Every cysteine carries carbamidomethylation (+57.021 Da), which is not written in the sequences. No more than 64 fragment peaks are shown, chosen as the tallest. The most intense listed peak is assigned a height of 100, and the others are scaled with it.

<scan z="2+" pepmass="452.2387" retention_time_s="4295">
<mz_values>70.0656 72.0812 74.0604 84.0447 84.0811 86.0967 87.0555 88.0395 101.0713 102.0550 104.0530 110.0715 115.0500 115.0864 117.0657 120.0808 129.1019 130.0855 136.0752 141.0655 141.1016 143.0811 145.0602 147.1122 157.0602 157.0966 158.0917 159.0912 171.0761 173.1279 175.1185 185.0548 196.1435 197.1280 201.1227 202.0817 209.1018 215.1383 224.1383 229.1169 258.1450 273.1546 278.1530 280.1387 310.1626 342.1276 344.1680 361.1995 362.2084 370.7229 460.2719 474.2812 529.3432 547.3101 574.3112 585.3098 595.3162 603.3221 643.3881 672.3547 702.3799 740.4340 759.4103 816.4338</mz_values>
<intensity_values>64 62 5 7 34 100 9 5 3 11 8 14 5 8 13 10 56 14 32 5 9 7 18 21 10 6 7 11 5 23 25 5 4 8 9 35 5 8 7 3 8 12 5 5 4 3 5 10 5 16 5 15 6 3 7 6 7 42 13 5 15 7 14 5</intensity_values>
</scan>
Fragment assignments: {"y1 +R": 175.1185, "y2 +W": 361.1995, "y3 +I": 474.2812, "y4 +E": 603.3221, "y6 +GV": 759.4103, "y7 +G": 816.4338, "b2 +SG": 145.0602, "b3 +G": 202.0817, "y1-NH3": 158.0917, "y2-NH3": 344.1680, "y4-H2O": 585.3098, "a2": 117.0657, "internal-GG-CO": 87.0555, "internal-GG": 115.0500, "internal-GV-CO": 129.1019, "internal-GV": 157.0966, "internal-VE-CO": 201.1227, "internal-VE": 229.1169, "imm. V": 72.0812, "imm. E-H2O": 84.0447, "imm. L/I": 86.0967, "imm. E": 102.0550, "imm. W": 159.0912}
Potential peptides:
1. SGGVEIWR: 99%
Elemental formula: C40H62N12O12
Precursor mass error: +2.0 ppm
Explained intensity: 52%
Bonds covered: 7 of 7
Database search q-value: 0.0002
Protein's organism: Mus musculus
Observed mass: 902.463 Da
Termini: one end was not made by the enzyme
Order not fixed by the main ion series: none

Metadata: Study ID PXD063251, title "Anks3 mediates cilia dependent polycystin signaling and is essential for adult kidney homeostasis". The sample is from Mus musculus. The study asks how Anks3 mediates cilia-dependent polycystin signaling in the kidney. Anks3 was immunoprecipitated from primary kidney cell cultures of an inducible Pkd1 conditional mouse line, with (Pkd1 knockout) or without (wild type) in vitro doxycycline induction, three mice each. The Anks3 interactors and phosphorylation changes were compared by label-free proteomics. Experimental condition: strain: Pkd1 flox/flox; Pax8rtTA; TetOCre; material: primary kidney cell culture; extract: anti-Anks3 immunoprecipitate, 75 kDa gel band. Digestion of the proteins employed trypsin. The instrument was Q Exactive Plus.